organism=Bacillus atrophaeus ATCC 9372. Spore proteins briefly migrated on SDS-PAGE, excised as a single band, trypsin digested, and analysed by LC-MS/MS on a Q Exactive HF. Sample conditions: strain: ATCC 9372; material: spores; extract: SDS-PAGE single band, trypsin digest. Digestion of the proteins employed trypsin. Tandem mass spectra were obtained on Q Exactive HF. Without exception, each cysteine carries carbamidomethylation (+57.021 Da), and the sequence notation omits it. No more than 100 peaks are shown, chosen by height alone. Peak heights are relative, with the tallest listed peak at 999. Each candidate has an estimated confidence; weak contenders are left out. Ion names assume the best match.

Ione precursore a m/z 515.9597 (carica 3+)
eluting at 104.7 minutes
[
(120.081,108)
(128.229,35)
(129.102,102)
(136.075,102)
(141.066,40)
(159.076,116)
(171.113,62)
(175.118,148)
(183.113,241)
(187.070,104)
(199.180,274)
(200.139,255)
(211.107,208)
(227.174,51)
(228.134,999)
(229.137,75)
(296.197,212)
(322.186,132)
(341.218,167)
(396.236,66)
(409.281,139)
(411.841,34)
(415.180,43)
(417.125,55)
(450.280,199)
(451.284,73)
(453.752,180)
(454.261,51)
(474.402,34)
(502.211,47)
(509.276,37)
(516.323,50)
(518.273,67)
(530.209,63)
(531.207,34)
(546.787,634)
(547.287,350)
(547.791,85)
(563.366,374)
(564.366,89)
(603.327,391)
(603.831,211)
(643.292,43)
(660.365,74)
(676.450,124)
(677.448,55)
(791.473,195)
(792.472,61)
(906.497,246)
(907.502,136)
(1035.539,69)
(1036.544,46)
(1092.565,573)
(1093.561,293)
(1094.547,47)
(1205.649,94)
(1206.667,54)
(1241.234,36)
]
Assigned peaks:
175.118 → y1 +R
322.186 → y2 +F
450.280 → y3 +K
563.366 → y4 +I
676.450 → y5 +I
791.473 → y6 +D
396.236 → y6^2
906.497 → y7 +D
453.752 → y7^2
1035.539 → y8 +E
518.273 → y8^2
1092.565 → y9 +G
546.787 → y9^2
1205.649 → y10 +I
603.327 → y10^2
228.134 → b2 +LN
341.218 → b3 +I
509.276 → y8-18^2
211.107 → b2-17
200.139 → a2
159.076 → int(GE-28)
171.113 → int(IG)
187.070 → int(GE)
199.180 → int(II-28)
227.174 → int(II)
415.180 → int(IGED)
417.125 → int(GEDD)
120.081 → Imm-F
229.137 → b2 isotope
451.284 → y3 isotope
547.287 → y9^2 isotope
547.791 → y9^2 2nd isotope
564.366 → y4 isotope
603.831 → y10^2 isotope
677.448 → y5 isotope
792.472 → y6 isotope
907.502 → y7 isotope
1036.544 → y8 isotope
1093.561 → y9 isotope
Best candidate: LNIIGEDDIIKFR
Conf.: 99%
PTMs: none
Elemental formula: C70H116N18O21
Error: +0.7 ppm
Backbone bonds with an ion: 11 of 12
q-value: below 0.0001
Source protein: Ribonuclease J (rnj, A0ABM5LVU7)
Taxon: Bacillus atrophaeus
Order not fixed by the main ion series: L1-N2